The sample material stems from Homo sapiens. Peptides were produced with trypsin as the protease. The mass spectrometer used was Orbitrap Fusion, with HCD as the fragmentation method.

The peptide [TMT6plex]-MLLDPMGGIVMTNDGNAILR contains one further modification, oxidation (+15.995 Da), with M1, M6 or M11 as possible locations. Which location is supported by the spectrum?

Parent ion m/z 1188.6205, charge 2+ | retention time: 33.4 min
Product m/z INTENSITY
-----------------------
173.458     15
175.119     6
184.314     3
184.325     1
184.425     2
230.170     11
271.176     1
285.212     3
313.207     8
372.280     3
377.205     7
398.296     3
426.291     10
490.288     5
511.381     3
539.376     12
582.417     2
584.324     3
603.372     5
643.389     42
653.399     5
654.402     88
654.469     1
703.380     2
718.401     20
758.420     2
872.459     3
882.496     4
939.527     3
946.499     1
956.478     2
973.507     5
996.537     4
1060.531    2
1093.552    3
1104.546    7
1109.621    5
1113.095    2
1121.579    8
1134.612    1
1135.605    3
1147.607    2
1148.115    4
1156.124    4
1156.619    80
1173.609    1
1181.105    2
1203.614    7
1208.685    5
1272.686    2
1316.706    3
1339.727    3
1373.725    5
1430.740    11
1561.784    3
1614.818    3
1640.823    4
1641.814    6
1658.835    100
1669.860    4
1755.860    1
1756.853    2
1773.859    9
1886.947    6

The site is M1, and the peptide is written [TMT6plex]-M[Oxidation]LLDPMGGIVMTNDGNAILR. With the modification on M1 there is a fit to b1 at 377.205, b4 at 718.401 and y16 at 1658.835; with it on M6 there is not. M1, not M11, is consistent with b4 at 718.401, y14 at 1430.740 and y16 at 1658.835.

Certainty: near certain
Fragment ions: 175.119 [y1], 230.170 [tag ion], 271.176 [y2-NH3], 377.205 [b1], 426.291 [b2-CH4SO], 490.288 [b2], 539.376 [b3-CH4SO], 603.372 [b3], 643.389 [y6], 654.402 [b4-CH4SO], 718.401 [b4], 758.420 [y7], 872.459 [y8], 882.496 [b6-CH4SO], 946.499 [b6], 956.478 [y9-NH3], 973.507 [y9], 996.537 [b8-CH4SO], 1060.531 [b8], 1104.546 [y10], 1109.621 [b9-CH4SO], 1156.619 [p-CH4SO²⁺], 1203.614 [y11], 1208.685 [b10-CH4SO], 1272.686 [b10], 1316.706 [y12], 1339.727 [b11-CH4SO], 1373.725 [y13], 1430.740 [y14], 1561.784 [y15], 1640.823 [y16-H2O], 1641.814 [y16-NH3], 1658.835 [y16], 1755.860 [y17-H2O], 1756.853 [y17-H2O+i], 1773.859 [y17], 1886.947 [y18]